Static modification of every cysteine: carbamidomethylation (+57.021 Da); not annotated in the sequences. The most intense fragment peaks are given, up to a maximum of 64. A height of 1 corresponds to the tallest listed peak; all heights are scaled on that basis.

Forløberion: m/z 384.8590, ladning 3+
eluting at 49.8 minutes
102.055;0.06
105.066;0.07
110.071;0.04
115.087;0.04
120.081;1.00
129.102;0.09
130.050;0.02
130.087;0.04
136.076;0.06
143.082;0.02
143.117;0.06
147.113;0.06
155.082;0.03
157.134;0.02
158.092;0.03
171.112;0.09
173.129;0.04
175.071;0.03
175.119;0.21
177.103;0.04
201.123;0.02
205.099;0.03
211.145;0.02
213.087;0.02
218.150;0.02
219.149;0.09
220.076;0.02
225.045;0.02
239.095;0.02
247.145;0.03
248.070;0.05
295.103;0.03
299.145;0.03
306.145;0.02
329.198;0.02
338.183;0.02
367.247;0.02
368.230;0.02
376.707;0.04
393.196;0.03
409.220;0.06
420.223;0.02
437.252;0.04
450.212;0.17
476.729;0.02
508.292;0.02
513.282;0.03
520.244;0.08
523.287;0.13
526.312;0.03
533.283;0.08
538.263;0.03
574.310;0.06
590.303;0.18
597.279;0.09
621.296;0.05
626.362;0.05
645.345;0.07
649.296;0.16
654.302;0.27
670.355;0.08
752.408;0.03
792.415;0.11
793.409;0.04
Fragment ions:
- 175.119: y1
- 338.183: y2
- 437.252: y3
- 574.310: y4
- 645.345: y5
- 792.415: y6
- 476.729: y7 2+
- 520.244: y8 2+
- 201.123: b2
- 158.092: y1-NH3
- 420.223: y3-NH3
- 173.129: a2
- 220.076: internal SC-CO
- 248.070: internal SC
- 110.071: imm(H)
- 120.081: imm(F)
- 136.076: imm(Y)
Peptide call: ISCFAHVYR
P(correct): 99%
Modified residues: only the fixed ones; Molecular formula: C52H77N15O13S; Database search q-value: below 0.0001; Neutral mass: 1151.555 Da; Order not fixed by the main ion series: none

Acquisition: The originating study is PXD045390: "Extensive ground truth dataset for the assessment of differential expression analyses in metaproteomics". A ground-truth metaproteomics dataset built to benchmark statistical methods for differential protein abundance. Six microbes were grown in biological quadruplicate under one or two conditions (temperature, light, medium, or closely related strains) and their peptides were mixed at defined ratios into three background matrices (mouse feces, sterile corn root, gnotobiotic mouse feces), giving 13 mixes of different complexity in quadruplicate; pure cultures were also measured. Proteins were proteolysed with trypsin. Precursors were fragmented using HCD; instrument: Orbitrap Exploris 480.